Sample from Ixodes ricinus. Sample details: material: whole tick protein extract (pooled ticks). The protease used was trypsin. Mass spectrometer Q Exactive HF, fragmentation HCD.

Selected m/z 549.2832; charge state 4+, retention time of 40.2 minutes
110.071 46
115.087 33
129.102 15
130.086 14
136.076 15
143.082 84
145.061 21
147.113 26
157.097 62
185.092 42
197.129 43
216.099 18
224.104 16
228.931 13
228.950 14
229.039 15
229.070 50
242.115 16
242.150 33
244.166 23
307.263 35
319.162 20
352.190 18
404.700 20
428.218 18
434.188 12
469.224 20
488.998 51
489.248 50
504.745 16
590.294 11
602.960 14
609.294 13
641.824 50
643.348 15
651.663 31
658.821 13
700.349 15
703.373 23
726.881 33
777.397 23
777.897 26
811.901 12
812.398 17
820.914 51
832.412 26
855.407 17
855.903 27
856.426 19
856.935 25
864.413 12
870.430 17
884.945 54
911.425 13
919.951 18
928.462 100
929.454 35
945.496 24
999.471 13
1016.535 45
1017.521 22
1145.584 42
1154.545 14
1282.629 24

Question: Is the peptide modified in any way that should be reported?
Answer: The answer is no.

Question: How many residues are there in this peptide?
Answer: Peptide length = 22 residues.

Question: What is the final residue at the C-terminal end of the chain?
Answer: Lysine (K)

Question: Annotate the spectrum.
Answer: y1 147.113 | y3 319.162 | y4 434.188 | y5 590.294 | y6 703.373 | y6^2 352.190 | y7 832.412 | y8 945.496 | y9 1016.535 | y10 1145.584 | y11 1282.629 | y11^2 641.824 | y11^3 428.218 | y13^2 726.881 | y14^2 777.397 | y15^2 820.914 | y16^2 856.426 | y17^2 884.945 | y18^2 928.462 | y19^3 651.663 | y19^4 488.998 | b2 143.082 | b3 242.150 | y1-H2O 129.102 | y1-NH3 130.086 | y15-H2O^2 811.901 | y15-NH3^2 812.398 | y18-NH3^2 919.951 | y20-H2O^2 1017.521 | a2 115.087 | internal SG 145.061 | internal PS-CO 157.097 | internal PS 185.092 | internal VP 197.129 | internal SGA 216.099 | internal PSG-H2O 224.104 | internal PSG 242.115 | H immonium 110.071 | y19^4 iso1 489.248 | y14^2 iso1 777.897 | y16^2 iso1 856.935

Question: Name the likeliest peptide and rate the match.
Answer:
1. AAVPSGASTGIHEALELRDGDK (0.99)